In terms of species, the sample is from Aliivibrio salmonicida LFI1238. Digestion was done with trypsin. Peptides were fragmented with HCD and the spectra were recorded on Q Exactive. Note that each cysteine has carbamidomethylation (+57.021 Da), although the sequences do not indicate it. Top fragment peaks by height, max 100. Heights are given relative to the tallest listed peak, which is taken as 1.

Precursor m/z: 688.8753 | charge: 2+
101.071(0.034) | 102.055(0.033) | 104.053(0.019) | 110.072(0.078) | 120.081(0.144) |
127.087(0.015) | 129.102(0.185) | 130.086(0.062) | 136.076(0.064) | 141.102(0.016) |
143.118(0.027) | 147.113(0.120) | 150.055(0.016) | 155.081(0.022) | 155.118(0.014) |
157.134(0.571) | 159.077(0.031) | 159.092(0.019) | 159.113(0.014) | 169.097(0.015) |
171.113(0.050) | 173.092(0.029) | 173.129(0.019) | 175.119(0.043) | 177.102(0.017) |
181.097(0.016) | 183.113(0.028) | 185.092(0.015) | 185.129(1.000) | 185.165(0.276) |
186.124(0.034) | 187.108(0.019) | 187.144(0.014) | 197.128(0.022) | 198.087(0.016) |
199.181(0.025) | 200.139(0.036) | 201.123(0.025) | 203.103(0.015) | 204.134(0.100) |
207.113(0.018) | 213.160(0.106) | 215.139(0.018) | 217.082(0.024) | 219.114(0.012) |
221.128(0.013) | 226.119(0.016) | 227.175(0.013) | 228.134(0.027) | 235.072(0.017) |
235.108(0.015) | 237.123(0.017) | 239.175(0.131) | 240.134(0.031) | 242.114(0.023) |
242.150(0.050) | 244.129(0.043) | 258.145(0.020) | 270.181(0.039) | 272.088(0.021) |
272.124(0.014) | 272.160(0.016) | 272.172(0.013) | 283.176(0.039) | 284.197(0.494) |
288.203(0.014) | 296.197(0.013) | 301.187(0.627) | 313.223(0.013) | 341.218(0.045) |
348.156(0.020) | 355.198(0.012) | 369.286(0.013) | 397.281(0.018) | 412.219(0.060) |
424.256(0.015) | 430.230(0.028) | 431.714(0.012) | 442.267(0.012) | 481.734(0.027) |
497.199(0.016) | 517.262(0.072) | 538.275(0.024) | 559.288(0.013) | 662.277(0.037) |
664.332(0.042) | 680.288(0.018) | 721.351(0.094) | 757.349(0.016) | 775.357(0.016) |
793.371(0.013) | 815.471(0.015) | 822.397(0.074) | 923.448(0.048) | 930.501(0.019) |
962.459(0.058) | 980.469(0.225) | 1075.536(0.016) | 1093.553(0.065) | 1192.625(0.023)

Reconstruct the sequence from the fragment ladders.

At charge 2+, a precursor m/z of 688.8753 gives a neutral mass of 1375.736 Da.

y fragments, read from the C-terminus, starting with one water and one proton (19.018):
y1 147.113: +128.095 = K
y2 204.134: +57.021 = G
y3 301.187: +97.053 = P
y4 430.230: +129.043 = E
y5 517.262: +87.032 = S
y6 664.332: +147.070 = F
y7 721.351: +57.019 = G
y8 822.397: +101.046 = T
y9 923.448: +101.051 = T
y10 980.469: +57.021 = G
y11 1093.553: +113.084 = L/I
y12 1192.625: +99.072 = V
Subtract the last y ion from the whole peptide (MH+): 184.12 = possibly A + L/I

The b ladder begins at 1.007 (a proton) and is read from the N-terminus:
b2 185.129: +184.122 = possibly A + L/I
b3 284.197: +99.068 = V
b4 397.281: +113.084 = L/I

Reading, N- to C-terminus: (184.122 Da)VLGTTGFSEPGK (unresolved stretches are given as masses). L is written for L/I.

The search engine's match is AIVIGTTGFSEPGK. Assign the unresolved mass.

184.122: AI, 184.121 by calculation
Calculated mass 1375.735 Da; observed 1375.736 Da.

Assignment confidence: confident
What each peak is:
147.113 → y1 +K
204.134 → y2 +G
301.187 → y3 +P
430.230 → y4 +E
517.262 → y5 +S
664.332 → y6 +F
721.351 → y7 +G
822.397 → y8 +T
923.448 → y9 +T
980.469 → y10 +G
1093.553 → y11 +I
1192.625 → y12 +V
185.129 → b2 +AI
284.197 → b3 +V
397.281 → b4 +I
129.102 → y1-18
130.086 → y1-17
186.124 → y2-18
187.108 → y2-17
283.176 → y3-18
412.219 → y4-18
962.459 → y10-18
481.734 → y10-18^2
1075.536 → y11-18
538.275 → y11-18^2
157.134 → a2
369.286 → a4
127.087 → internal-PG-28
143.118 → internal-IG-28
155.081 → internal-PG
159.077 → internal-GT
171.113 → internal-IG
185.092 → internal-TT-18
185.165 → internal-IV-28
203.103 → internal-TT
207.113 → internal-FS-28
213.160 → internal-IV
217.082 → internal-SE
235.108 → internal-FS
270.181 → internal-VIG
272.160 → internal-IGT
102.055 → Imm-E
120.081 → Imm-F